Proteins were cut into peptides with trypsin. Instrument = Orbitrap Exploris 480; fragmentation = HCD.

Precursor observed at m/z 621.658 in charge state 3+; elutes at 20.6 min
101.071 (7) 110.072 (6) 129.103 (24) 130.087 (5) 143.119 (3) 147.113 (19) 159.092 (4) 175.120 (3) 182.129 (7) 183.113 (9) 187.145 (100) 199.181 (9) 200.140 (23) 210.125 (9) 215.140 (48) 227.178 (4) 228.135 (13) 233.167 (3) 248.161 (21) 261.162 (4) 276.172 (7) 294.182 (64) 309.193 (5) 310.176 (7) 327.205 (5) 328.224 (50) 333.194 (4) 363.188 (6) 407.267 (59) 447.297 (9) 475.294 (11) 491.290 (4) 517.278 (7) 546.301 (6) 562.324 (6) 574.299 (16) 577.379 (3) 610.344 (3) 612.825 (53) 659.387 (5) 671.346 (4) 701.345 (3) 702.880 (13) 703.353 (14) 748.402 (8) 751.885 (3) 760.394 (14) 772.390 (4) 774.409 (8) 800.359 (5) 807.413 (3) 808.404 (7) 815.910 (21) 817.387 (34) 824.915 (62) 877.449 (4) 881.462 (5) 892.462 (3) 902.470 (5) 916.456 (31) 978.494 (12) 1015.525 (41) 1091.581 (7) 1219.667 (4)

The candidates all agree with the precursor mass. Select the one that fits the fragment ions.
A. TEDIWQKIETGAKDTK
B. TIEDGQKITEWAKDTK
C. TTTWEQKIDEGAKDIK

B, namely TIEDGQKITEWAKDTK. Matched b and y fragment ions: 9 for A, 18 for B and 2 for C.

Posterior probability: 99%
Annotated peaks:
147.113	y1
248.161	y2
363.188	y3
491.290	y4
562.324	y5
748.402	y6
877.449	y7
978.494	y8
1091.581	y9
1219.667	y10
610.344	y10^2
702.880	y12^2
760.394	y13^2
824.915	y14^2
881.462	y15^2
215.140	b2
772.390	b7
808.404	b14^2
129.103	y1-18
130.087	y1-17
751.885	y13-17^2
815.910	y14-18^2
187.145	a2
101.071	imm. Q
159.092	imm. W
Likely interfering peptide: QVVVNEGPSWK, 2+, precursor 621.83. Ions: b2 228.135, b3 327.205, y2 333.194, y4 517.278, y5 574.299, y7 817.387, y8 916.456, y9 1015.525